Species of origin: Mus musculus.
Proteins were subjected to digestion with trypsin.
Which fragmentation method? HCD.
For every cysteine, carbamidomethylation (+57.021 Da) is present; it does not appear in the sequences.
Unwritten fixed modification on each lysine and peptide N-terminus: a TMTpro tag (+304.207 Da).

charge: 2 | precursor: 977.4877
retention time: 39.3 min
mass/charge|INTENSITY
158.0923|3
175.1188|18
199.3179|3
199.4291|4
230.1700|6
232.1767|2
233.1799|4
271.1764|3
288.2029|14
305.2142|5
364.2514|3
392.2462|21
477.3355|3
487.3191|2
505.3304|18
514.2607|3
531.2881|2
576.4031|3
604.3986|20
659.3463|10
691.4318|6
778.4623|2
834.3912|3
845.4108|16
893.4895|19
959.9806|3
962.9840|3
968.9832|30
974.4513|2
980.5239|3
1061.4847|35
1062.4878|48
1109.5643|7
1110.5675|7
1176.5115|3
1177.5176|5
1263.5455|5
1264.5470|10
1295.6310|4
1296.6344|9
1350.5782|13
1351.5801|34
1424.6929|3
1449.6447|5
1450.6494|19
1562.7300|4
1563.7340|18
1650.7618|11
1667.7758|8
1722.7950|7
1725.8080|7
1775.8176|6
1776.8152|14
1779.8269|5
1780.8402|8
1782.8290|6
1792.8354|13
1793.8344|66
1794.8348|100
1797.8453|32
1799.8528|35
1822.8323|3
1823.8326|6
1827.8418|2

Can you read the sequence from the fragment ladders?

The precursor is at m/z 977.4877, its charge is 2+, and its neutral mass is 1952.961 Da.

Start at 19.018 (water plus a proton) and follow the y series from the C-terminus:
y1 175.1188: +156.1010 = R
y2 288.2029: +113.0841 = L/I
y4 531.2881: +243.0852 = a gap consistent with D + Q, or E + N, or G + W
y5 659.3463: +128.0582 = Q
y ion 845.4108: +186.0645 = a gap consistent with W, or A + D, or E + G
y ion 974.4513: +129.0405 = E
y ion 1061.4847: +87.0334 = S
y ion 1176.5115: +115.0268 = D
y ion 1263.5455: +87.0340 = S
y ion 1350.5782: +87.0327 = S
y ion 1449.6447: +99.0665 = V
y ion 1562.7300: +113.0853 = L/I
How far from the last y ion to MH+? 391.24 = S with the terminal +304.21

b ladder as read from the N-terminus, with a proton (1.007) as the base:
b1 392.2462: +391.2389 = S with the terminal +304.21
b2 505.3304: +113.0842 = L/I
b3 604.3986: +99.0682 = V
b4 691.4318: +87.0332 = S
b5 778.4623: +87.0305 = S
b6 893.4895: +115.0272 = D
b7 980.5239: +87.0344 = S
b8 1109.5643: +129.0404 = E
b ion 1295.6310: +186.0667 = a gap consistent with W, or A + D, or E + G

Putting the steps together: SLVSSDSE[186.0667 Da]Q[243.0852 Da]LR. This is not a full sequence. I and L are not distinguished.

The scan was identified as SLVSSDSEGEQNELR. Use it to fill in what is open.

GE weighs 186.064, for the gap of 186.0667.
NE weighs 243.086, for the gap of 243.0852.
The whole peptide comes to 1952.961 Da, against 1952.961 measured.

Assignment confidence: 0.99
Peak annotations: 1061.4847 [y9]; 968.9832 [prec-NH3++]; 392.2462 [b1]; 604.3986 [b3]; 893.4895 [b6]; 505.3304 [b2]; 175.1188 [y1]; 845.4108 [y7]; 288.2029 [y2]; 1350.5782 [y12]; 659.3463 [y5]; 1110.5675 [b8 isotope]; 1109.5643 [b8]; 691.4318 [b4]; 1449.6447 [y13]; 1263.5455 [y11]; 305.2142 [intact tag]; 1295.6310 [b10]; 1562.7300 [y14]; 477.3355 [a2]; 514.2607 [y4-NH3]; 271.1764 [y2-NH3]; 158.0923 [y1-NH3]; 1176.5115 [y10]; 980.5239 [b7]; 576.4031 [a3]; 364.2514 [a1]; 487.3191 [b2-H2O]; 974.4513 [y8]; 778.4623 [b5]; 531.2881 [y4]